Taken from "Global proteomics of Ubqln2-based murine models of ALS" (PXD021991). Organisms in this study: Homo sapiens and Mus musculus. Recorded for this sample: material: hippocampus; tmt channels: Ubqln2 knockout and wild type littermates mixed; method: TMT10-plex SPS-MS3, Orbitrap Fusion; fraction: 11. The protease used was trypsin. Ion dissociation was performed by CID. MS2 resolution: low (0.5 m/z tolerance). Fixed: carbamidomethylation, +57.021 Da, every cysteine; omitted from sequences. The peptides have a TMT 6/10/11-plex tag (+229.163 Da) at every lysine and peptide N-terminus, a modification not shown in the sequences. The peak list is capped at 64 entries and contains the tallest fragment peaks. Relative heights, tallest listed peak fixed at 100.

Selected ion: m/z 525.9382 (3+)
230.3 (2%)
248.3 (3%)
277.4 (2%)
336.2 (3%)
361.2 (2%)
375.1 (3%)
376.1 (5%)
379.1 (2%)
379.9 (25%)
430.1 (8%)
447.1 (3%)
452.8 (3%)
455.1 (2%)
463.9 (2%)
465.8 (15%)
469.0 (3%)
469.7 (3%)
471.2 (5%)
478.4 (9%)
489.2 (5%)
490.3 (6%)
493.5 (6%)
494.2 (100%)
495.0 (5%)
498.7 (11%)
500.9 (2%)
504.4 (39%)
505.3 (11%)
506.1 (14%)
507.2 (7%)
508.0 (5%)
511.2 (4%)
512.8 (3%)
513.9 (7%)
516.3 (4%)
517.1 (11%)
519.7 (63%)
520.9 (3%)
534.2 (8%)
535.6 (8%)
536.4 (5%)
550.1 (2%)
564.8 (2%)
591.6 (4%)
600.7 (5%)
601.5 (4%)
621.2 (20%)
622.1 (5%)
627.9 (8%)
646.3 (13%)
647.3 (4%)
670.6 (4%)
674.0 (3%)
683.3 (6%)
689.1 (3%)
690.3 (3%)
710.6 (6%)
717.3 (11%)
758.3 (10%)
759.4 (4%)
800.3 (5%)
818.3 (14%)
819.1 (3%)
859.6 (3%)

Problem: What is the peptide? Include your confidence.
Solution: SSLEATHDMVTR - 99%

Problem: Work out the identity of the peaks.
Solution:
375.1 → y3
376.1 → a2
379.9 → y6++
430.1 → y7++
465.8 → y8++
478.4 → b7++
506.1 → y4
507.2 → y4 isotope
517.1 → b3
519.7 → prec-H2O+++
535.6 → b8++
621.2 → y5
622.1 → y5 isotope
646.3 → b4
647.3 → b4 isotope
717.3 → b5
758.3 → y6
759.4 → y6 isotope
818.3 → b6
819.1 → b6 isotope

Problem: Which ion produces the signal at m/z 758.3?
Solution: That's y6 at m/z 758.3, in other words the last 6 residues (HDMVTR), charge 1+.

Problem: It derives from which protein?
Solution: Microtubule-actin cross-linking factor 1, isoforms 1/2/3/4 (Macf1, Q9QXZ0, Mus musculus), residues 4129 to 4140.

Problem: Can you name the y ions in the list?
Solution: y3, y4, y5, y6, y7 and y8.

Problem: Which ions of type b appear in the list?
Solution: b3, b4, b5, b6, b7 and b8.